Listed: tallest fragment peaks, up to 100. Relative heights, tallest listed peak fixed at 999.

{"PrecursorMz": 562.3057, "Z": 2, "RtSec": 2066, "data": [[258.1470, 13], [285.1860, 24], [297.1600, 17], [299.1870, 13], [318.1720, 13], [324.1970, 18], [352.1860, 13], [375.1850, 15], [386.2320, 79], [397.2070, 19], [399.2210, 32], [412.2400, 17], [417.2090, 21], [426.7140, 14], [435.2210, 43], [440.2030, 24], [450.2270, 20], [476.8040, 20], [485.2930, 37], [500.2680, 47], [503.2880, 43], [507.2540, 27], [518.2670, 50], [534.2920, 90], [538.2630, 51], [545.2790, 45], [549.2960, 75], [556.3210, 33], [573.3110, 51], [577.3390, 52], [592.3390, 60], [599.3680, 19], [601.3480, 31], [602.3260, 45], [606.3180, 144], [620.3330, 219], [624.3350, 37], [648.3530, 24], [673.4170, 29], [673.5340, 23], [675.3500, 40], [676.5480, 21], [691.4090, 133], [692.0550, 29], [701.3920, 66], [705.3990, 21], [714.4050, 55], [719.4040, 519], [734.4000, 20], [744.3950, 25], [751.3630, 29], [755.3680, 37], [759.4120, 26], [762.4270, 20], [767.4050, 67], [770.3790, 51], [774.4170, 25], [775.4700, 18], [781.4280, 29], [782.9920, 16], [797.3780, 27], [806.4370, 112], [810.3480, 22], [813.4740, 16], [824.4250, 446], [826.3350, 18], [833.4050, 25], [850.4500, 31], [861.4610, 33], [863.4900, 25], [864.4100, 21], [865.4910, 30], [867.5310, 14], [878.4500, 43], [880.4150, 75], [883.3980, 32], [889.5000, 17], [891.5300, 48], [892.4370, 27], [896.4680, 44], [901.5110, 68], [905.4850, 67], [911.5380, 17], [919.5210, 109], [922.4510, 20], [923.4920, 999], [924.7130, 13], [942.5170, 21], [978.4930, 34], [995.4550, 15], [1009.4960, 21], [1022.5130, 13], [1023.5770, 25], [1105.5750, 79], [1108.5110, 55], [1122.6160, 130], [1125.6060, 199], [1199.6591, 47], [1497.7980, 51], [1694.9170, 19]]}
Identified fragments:
538.2630	y4
767.4050	y6 +KT
824.4250	y7 +G
923.4920	y8 +V
806.4370	b8
919.5210	b9 +L
905.4850	y8-H2O
901.5110	b9-H2O
891.5300	a9
285.1860	int(VGK)
386.2320	int(VGKT)
435.2210	int(TYGL)
450.2270	int(GKTY)
Interpretation: TVVGKTYGLW
How sure: confident
Close rivals: -
Modifications: none
Precursor mass error: -9.3 ppm
Observed mass: 1122.597 Da
Order not fixed by the main ion series: T1-V2, K5-T6, Y7-G8

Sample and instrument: Taxon: Homo sapiens. Experimental condition: material: pleural effusion cells; clinical group: epithelioid malignant pleural mesothelioma; extract: HLA class I peptides (W6/32 immunoprecipitation). The samples were not digested with a protease. The instrument was Bruker Daltonics timsTOF series.